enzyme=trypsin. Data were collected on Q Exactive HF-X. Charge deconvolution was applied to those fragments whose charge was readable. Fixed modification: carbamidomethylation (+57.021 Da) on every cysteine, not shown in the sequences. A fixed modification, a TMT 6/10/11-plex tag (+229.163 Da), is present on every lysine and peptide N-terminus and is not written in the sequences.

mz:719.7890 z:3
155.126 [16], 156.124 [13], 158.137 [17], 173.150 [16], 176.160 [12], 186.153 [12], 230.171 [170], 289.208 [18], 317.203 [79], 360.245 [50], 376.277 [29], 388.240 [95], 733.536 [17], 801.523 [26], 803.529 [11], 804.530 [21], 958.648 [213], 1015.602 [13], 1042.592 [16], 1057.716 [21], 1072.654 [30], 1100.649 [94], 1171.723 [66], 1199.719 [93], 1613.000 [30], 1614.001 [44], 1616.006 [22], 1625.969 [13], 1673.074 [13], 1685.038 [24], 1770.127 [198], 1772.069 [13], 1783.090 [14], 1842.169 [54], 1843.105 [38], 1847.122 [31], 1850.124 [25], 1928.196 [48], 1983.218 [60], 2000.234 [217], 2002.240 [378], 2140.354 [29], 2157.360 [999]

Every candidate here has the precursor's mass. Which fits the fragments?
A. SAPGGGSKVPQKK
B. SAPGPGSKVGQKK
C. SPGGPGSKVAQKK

Choose A, SAPGGGSKVPQKK. Matched b and y ions per candidate: 10 for A, 6 for B and 3 for C.

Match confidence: high, 99%
Peak assignments:
376.277	y1
733.536	y2
958.648	y4
1057.716	y5
1673.074	y10
1770.127	y11
317.203	b1
388.240	b2
1100.649	b8
1199.719	b9
289.208	a1
360.245	a2
1072.654	a8
1171.723	a9
2157.360	p
230.171	tag ion